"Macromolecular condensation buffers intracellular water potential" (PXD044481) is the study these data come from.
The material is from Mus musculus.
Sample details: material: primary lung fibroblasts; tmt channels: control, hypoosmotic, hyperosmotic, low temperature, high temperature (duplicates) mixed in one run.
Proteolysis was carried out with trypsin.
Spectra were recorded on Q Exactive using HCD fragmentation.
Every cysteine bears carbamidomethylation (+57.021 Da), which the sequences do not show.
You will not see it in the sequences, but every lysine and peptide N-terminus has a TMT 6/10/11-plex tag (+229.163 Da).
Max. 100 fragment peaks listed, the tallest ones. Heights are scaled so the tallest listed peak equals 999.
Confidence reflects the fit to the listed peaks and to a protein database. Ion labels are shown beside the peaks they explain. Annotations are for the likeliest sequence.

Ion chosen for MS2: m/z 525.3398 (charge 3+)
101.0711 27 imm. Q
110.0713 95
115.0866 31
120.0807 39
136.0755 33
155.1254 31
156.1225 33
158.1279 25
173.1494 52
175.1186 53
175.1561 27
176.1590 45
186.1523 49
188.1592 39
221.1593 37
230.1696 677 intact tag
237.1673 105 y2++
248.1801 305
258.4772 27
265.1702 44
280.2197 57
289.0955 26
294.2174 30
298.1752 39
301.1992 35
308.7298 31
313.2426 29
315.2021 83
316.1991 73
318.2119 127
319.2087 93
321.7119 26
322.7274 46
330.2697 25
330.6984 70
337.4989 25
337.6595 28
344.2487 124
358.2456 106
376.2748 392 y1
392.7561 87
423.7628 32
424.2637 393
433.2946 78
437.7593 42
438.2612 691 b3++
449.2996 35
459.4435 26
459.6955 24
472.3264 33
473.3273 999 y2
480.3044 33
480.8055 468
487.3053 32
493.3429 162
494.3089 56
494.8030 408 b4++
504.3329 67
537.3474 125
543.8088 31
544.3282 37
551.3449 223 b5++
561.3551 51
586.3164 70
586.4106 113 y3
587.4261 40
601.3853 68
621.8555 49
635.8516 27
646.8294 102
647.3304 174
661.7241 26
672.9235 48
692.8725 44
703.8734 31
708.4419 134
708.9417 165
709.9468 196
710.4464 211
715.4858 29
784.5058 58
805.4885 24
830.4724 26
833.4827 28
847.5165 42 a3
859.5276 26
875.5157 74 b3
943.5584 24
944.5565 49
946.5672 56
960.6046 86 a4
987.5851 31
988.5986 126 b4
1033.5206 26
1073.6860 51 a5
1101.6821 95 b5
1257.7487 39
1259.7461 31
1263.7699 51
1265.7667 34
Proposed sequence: QCKLLPK (confidence 0.65); QKCLLPK (confidence 0.05)
Two adjacent residues could be the other way round.